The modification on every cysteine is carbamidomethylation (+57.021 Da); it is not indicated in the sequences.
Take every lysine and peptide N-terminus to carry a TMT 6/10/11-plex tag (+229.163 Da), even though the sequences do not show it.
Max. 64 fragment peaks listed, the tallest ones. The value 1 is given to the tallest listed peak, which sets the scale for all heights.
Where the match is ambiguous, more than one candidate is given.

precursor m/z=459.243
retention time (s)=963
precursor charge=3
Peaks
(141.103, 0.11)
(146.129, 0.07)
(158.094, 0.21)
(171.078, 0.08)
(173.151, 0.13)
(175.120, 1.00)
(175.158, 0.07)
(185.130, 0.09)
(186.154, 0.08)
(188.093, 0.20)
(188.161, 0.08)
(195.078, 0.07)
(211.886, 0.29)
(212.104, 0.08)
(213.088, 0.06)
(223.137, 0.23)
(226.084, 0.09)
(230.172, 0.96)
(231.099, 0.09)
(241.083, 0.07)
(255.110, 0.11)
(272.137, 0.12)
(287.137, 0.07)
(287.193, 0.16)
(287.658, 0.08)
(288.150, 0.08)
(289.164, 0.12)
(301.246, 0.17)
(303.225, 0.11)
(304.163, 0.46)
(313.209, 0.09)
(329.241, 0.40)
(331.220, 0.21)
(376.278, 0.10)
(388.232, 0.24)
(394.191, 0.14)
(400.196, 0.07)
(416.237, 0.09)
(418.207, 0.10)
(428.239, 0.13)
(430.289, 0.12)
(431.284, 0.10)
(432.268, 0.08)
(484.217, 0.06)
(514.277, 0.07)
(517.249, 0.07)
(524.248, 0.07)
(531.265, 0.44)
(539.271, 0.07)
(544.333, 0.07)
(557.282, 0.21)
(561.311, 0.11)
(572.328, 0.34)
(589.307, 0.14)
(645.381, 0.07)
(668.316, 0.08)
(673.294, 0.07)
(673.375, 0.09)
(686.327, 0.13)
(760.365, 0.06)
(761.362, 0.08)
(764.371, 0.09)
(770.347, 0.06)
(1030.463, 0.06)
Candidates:
- VENTEENRR 0.99
Modifications: only the fixed ones
Monoisotopic mass: 1374.7054 Da
Share of listed intensity explained: 49%
Bond coverage: 7 of 8
Observed mass: 1374.707 Da
Peak identities:
* 158.09 = y1-NH3
* 175.12 = y1
* 223.14 = y3++
* 230.17 = intact tag
* 287.66 = y4++
* 301.25 = a1
* 313.21 = y2-H2O
* 329.24 = b1
* 331.22 = y2
* 394.19 = y6-NH3++
* 400.20 = internal ENR
* 428.24 = y3-NH3
* 430.29 = a2
* 524.25 = y8++
* 544.33 = a3
* 557.28 = y4-NH3
* 572.33 = b3
* 645.38 = a4
* 673.38 = b4
* 686.33 = y5-NH3
* 1030.46 = y8-NH3

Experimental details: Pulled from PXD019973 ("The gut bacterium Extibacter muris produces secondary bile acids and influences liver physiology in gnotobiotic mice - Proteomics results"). The sample comes from Mus musculus. The enzyme used for digestion was trypsin. These spectra were measured on Q Exactive HF.